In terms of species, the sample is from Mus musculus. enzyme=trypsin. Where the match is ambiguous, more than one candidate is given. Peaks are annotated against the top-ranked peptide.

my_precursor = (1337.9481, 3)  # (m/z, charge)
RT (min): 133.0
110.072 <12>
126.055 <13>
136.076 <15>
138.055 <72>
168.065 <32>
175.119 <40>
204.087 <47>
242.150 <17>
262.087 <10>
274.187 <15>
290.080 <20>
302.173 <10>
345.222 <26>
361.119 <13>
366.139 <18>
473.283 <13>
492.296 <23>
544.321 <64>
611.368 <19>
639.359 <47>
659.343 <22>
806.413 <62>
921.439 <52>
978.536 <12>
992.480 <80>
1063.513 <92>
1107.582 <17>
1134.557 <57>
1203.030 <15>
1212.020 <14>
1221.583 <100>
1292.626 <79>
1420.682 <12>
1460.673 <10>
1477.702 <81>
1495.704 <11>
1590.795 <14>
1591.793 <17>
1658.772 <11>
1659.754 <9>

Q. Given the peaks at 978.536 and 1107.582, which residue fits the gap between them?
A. Gap of 129.046 observed, consistent with residue mass 129.043 for glutamate (E).

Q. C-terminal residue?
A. It is arginine (R).

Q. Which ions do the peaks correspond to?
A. 175.119 (y1) | 274.187 (y2) | 345.222 (y3) | 473.283 (y4) | 544.321 (y5) | 659.343 (y6) | 806.413 (y7) | 921.439 (y8) | 992.480 (y9) | 1063.513 (y10) | 1134.557 (y11) | 1221.583 (y12) | 1292.626 (y13) | 1420.682 (y14) | 1477.702 (y15) | 1590.795 (y16) | 242.150 (b2) | 492.296 (b4) | 639.359 (b5) | 978.536 (b8) | 1107.582 (b9) | 1495.704 (b13) | 1658.772 (b14) | 1460.673 (y15-NH3) | 1203.030 (b21-NH3^2+) | 611.368 (a5) | 262.087 (TC[+57.0215] internal) | 290.080 (C[+57.0215]E internal) | 361.119 (C[+57.0215]EA internal) | 110.072 (imm(H)) | 136.076 (imm(Y)) | 1591.793 (y16 isotope)

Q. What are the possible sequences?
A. LQIHFPELEDDGTYTC[+57.0215]EASNTLGQASAAADFDAQAVR
Confidence: near certain, 99%